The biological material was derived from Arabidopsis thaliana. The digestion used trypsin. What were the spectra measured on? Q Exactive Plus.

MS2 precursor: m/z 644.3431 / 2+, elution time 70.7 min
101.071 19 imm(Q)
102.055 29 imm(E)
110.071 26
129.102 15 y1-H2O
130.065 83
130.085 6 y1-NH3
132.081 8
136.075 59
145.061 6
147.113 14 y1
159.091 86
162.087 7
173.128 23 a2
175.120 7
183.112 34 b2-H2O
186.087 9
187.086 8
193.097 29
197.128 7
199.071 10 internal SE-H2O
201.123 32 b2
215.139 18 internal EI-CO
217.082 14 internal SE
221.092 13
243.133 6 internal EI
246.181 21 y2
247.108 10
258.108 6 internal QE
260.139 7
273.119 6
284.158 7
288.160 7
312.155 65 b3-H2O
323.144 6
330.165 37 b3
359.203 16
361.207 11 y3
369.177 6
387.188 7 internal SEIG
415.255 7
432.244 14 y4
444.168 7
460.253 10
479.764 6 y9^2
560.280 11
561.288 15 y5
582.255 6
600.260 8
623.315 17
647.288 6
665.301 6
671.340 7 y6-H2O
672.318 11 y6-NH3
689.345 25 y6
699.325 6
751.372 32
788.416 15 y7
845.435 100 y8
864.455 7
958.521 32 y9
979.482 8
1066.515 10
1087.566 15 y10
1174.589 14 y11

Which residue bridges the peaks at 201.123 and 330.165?
Gap 129.042: glutamate (E), residue mass 129.043.

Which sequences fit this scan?
1) LSEIGVQEADVK (almost certain, 99%)

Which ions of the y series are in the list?
y1, y2, y3, y4, y5, y6, y7, y8, y9, y10 and y11.